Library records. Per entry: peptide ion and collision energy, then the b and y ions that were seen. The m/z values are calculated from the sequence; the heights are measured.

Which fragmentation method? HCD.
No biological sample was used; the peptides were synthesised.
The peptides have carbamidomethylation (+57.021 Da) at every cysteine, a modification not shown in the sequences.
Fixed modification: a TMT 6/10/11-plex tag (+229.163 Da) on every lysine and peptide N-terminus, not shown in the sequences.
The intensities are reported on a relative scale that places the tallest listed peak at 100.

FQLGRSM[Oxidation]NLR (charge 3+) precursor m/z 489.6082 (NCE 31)
1) 175.119: 86 y1+
2) 288.203: 10 y2+
3) 318.660: 3 y5++
4) 377.239: 18 b1+
5) 402.246: 29 y3+
6) 416.256: 35 b5++
7) 459.772: 12 b6++
8) 481.764: 4 y8++
9) 505.297: 100 b2+
10) 533.289: 12 b7++
11) 545.793: 8 y9++
12) 549.281: 7 y4+
13) 590.311: 48 b8++
14) 618.381: 21 b3+
15) 636.313: 20 y5+
16) 646.853: 30 b9++
17) 675.403: 21 b4+

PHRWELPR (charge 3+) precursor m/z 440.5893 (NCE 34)
1) 175.119: 100 y1+
2) 232.645: 10 b2++
3) 272.172: 37 y2+
4) 310.695: 18 b3++
5) 327.223: 4 b1+
6) 385.256: 42 y3+
7) 403.735: 8 b4++
8) 428.743: 8 y6++
9) 464.282: 21 b2+
10) 468.256: 84 b5++
11) 497.272: 11 y7++
12) 514.298: 33 y4+
13) 524.798: 25 b6++
14) 700.378: 63 y5+
15) 935.505: 10 b5+

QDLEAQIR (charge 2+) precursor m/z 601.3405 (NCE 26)
1) 175.119: 56 y1+
2) 288.203: 6 y2+
3) 358.229: 24 b1+
4) 416.262: 3 y3+
5) 473.256: 100 b2+
6) 487.299: 74 y4+
7) 586.340: 14 b3+
8) 715.382: 77 b4+
9) 729.425: 81 y6+
10) 786.419: 18 b5+
11) 844.452: 25 y7+
12) 914.478: 43 b6+
13) 1027.562: 29 b7+

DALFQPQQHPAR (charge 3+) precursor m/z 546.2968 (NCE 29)
1) 175.119: 11 y1+
2) 240.638: 5 y4++
3) 246.156: 2 y2+
4) 343.209: 37 y3+
5) 345.197: 6 b1+
6) 368.696: 2 y6++
7) 416.234: 17 b2+
8) 417.222: 53 y7++
9) 480.268: 26 y4+
10) 529.318: 100 b3+
11) 608.326: 27 y5+
12) 647.841: 4 b9++
13) 676.387: 63 b4+
14) 731.886: 1 b11++
15) 736.385: 11 y6+
16) 804.445: 42 b5+
17) 833.438: 76 y7+
18) 961.496: 2 y8+
19) 1029.557: 3 b7+
20) 1157.615: 2 b8+

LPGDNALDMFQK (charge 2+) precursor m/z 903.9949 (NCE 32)
1) 343.254: 100 b1+
2) 376.276: 23 y1+
3) 440.307: 2 b2+
4) 497.328: 1 b3+
5) 504.334: 15 y2+
6) 612.355: 27 b4+
7) 651.403: 14 y3+
8) 726.398: 4 b5+
9) 732.871: 30 y11++
10) 782.443: 36 y4+
11) 797.435: 6 b6+
12) 897.470: 15 y5+
13) 910.520: 5 b7+
14) 1010.554: 9 y6+
15) 1025.547: 18 b8+
16) 1081.591: 6 y7+
17) 1156.587: 4 b9+
18) 1195.634: 18 y8+
19) 1303.655: 4 b10+
20) 1367.683: 4 y10+
21) 1431.714: 4 b11+
22) 1464.735: 59 y11+

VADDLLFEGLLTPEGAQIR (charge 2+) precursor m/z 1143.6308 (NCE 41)
1) 175.119: 25 y1+
2) 329.239: 34 b1+
3) 400.276: 15 b2+
4) 515.303: 38 b3+
5) 544.320: 30 y5+
6) 630.330: 100 b4+
7) 743.414: 51 b5+
8) 770.416: 22 y7+
9) 856.498: 34 b6+
10) 871.463: 8 y8+
11) 1003.566: 7 b7+
12) 1132.609: 6 b8+
13) 1154.653: 30 y11+
14) 1189.630: 7 b9+
15) 1430.764: 22 y13+
16) 1543.848: 9 y14+
17) 1656.932: 7 y15+
18) 1771.959: 7 y16+

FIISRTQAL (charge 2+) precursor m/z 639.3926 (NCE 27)
1) 132.102: 9 y1+
2) 203.139: 19 y2+
3) 377.239: 81 b1+
4) 423.774: 31 b5++
5) 474.297: 23 b6++
6) 490.323: 57 b2+
7) 538.327: 50 b7++
8) 573.845: 100 b8++
9) 603.407: 51 b3+
10) 675.378: 34 y6+
11) 690.439: 14 b4+
12) 788.462: 59 y7+
13) 901.547: 77 y8+
14) 947.588: 10 b6+

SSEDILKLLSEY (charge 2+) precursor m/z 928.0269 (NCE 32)
1) 182.081: 1 y1+
2) 317.202: 8 b1+
3) 404.234: 3 b2+
4) 533.277: 9 b3+
5) 616.369: 51 b7++
6) 648.304: 50 b4+
7) 672.911: 76 b8++
8) 729.453: 100 b9++
9) 761.388: 16 b5+
10) 772.969: 57 b10++
11) 837.490: 92 b11++
12) 874.472: 18 b6+
13) 981.582: 16 y6+
14) 1094.666: 14 y7+
15) 1207.750: 28 y8+
16) 1231.730: 5 b7+
17) 1322.777: 10 y9+
18) 1344.814: 3 b8+
19) 1451.819: 3 y10+
20) 1457.898: 2 b9+
21) 1538.852: 7 y11+

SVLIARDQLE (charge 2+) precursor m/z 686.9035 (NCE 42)
1) 148.060: 12 y1+
2) 261.145: 7 y2+
3) 317.202: 37 b1+
4) 416.271: 43 b2+
5) 435.292: 7 b6++
6) 492.806: 31 b7++
7) 529.355: 100 b3+
8) 556.835: 12 b8++
9) 642.439: 78 b4+
10) 660.331: 4 y5+
11) 713.476: 32 b5+
12) 731.368: 14 y6+
13) 844.452: 19 y7+
14) 957.536: 30 y8+
15) 984.604: 5 b7+
16) 1056.605: 22 y9+

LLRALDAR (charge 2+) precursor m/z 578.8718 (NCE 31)
1) 175.119: 6 y1+
2) 246.156: 100 y2+
3) 343.254: 1 b1+
4) 456.297: 3 b6++
5) 545.304: 1 y5+
6) 612.439: 1 b3+
7) 911.588: 86 b6+
8) 982.625: 3 b7+

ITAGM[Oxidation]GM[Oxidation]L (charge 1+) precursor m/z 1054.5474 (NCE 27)
1) 279.137: 3 y2+
2) 336.159: 5 y3+
3) 343.254: 85 b1+
4) 444.302: 72 b2+
5) 483.194: 3 y4+
6) 515.339: 100 b3+
7) 540.216: 14 y5+
8) 572.361: 41 b4+
9) 611.253: 10 y6+
10) 712.300: 42 y7+
11) 719.396: 52 b5+
12) 776.417: 22 b6+
13) 923.453: 37 b7+

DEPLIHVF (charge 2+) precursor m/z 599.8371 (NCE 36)
1) 166.086: 1 y1+
2) 265.155: 2 y2+
3) 345.197: 4 b1+
4) 402.214: 5 y3+
5) 467.763: 16 b6++
6) 474.240: 18 b2+
7) 517.298: 1 b7++
8) 571.292: 11 b3+
9) 684.377: 74 b4+
10) 797.461: 100 b5+
11) 934.520: 2 b6+